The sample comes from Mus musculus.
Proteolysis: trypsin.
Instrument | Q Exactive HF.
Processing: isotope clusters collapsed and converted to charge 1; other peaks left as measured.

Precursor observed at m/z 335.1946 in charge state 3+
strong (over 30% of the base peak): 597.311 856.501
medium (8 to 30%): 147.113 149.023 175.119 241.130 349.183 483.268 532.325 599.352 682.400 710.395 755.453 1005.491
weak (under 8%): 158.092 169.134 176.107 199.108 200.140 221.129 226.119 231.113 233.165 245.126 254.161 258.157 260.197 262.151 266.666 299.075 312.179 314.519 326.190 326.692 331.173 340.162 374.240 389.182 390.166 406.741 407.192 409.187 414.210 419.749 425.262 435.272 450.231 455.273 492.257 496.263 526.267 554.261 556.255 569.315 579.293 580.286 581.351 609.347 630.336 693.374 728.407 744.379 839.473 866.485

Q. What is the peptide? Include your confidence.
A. FTRPQNLK
Chance of being right: 99%

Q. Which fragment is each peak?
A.
mz,ion
147.113,y1
221.129,a2
231.113,b2-H2O
260.197,y2
340.162,int(PQN)
374.240,y3
419.749,y7-H2O(2+)
483.268,int(TRPQ)
496.263,int(RPQN)
599.352,y5
630.336,b5
744.379,b6
755.453,y6
839.473,y7-NH3
856.501,y7